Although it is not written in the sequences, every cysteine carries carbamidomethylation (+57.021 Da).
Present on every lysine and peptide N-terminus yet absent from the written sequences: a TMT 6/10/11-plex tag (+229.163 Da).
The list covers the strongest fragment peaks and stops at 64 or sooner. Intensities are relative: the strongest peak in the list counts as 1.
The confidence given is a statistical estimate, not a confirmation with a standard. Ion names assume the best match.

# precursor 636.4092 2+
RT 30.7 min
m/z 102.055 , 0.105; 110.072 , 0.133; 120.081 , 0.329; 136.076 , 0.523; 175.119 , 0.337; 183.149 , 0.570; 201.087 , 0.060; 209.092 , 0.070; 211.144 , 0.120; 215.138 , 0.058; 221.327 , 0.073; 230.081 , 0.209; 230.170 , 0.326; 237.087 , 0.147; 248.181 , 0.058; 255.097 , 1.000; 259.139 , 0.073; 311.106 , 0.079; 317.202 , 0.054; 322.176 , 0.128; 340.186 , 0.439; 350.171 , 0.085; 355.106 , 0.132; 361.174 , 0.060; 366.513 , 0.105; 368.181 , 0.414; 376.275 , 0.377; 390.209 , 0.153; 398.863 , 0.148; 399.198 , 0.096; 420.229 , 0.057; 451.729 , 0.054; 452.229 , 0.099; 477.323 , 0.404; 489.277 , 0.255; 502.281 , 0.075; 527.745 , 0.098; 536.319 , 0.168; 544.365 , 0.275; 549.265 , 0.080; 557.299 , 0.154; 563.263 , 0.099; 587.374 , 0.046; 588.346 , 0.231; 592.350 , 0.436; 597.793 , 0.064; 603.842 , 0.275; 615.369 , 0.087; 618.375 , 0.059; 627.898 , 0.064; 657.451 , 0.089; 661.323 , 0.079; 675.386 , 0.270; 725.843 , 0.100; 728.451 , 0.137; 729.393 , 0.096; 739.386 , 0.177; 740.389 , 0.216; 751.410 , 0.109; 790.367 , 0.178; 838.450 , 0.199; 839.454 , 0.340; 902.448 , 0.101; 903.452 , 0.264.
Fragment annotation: y1+ = 376.275; y3+ = 544.365; y4+ = 657.451; b1+ = 317.202; b3+ = 502.281; b4+ = 615.369; b5+ = 728.451; a4+ = 587.374; prec-NH3++ = 627.898; whole tag = 230.170
Peptide: SANIIPAK (confidence 0.90)
Molecular formula: C52[13C]8H104N12[15N]2O15
Error: +1.9 ppm
Explained intensity: 13%
Cleavages seen: 5 of 7
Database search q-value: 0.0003
Protein match: Beta sliding clamp (DQK91_03980, A0A6P1ZNG6)
Location: 17-24
Observed mass: 1270.804 Da
Order not fixed by the main ion series: A2-N3, P6-A7

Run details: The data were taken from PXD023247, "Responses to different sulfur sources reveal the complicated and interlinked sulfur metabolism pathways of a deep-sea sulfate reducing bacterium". The biological material was derived from Oceanidesulfovibrio marinus. Experimental condition: run type: fraction series; strain: CS1; material: cells. enzyme=trypsin. Instrument: Q Exactive Plus; fragmentation: HCD.